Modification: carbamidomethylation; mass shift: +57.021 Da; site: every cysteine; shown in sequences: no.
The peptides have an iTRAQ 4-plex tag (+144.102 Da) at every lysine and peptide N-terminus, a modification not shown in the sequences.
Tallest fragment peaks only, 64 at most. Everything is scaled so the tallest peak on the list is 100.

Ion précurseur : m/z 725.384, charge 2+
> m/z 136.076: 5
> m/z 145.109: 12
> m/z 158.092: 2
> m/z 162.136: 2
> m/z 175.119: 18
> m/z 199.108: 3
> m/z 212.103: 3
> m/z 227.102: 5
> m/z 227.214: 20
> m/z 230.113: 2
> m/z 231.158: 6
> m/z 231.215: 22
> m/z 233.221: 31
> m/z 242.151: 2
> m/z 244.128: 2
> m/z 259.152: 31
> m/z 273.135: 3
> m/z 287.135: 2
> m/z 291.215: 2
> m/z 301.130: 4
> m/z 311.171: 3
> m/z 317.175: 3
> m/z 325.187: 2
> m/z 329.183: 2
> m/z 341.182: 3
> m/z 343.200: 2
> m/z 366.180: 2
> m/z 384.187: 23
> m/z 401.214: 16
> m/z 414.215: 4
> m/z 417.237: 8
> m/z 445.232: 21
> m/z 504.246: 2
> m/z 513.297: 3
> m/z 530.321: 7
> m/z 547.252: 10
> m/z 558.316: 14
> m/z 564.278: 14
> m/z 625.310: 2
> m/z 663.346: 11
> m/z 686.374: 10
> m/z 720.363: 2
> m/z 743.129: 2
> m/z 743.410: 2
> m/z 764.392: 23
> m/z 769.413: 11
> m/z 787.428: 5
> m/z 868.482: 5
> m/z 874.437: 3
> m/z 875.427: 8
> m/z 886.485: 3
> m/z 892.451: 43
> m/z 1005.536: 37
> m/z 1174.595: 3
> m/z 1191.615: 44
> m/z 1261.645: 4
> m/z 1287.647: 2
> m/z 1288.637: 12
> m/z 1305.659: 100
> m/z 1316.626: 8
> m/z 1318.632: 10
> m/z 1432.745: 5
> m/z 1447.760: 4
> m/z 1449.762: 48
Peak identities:
136.076,Y immonium
145.109,whole tag
158.092,y1-17
175.119,y1
199.108,int. PE-28
212.103,int. QT-18
227.102,int. PE
230.113,int. QT
231.158,a1
242.151,int. LQ
259.152,b1
287.135,y2-17
311.171,int. QTV-18
325.187,int. LQT-18
329.183,int. QTV
343.200,int. LQT
384.187,y3-17
401.214,y3
417.237,a2
445.232,b2
530.321,a3
547.252,y4-17
558.316,b3
564.278,y4
663.346,y5
686.374,b4
764.392,y6
769.413,b5-18
787.428,b5
868.482,b6-18
874.437,y7-18
875.427,y7-17
886.485,b6
892.451,y7
1005.536,y8
1174.595,y9-17
1191.615,y9
1449.762,prec
Peptide: NWLQTVYPER
Reliability: 0.99
Other possibilities: none close
Modifications: only the fixed ones; Theoretical neutral mass: 1448.7534 Da; Share of listed intensity explained: 65%; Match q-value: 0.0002; Order not fixed by the main ion series: P8-E9

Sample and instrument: The sample material stems from Neisseria gonorrhoeae. Sample details: material: cells; medium: GC agar; time: 20 h growth; extract: whole-cell lysate, tryptic peptides; itraq channels: reference strain ATCC 49226 (114) and three cephalosporin-resistant clinical isolates (115, 116, 117). The proteins underwent trypsin digestion. Measurements were performed with Q Exactive as the instrument.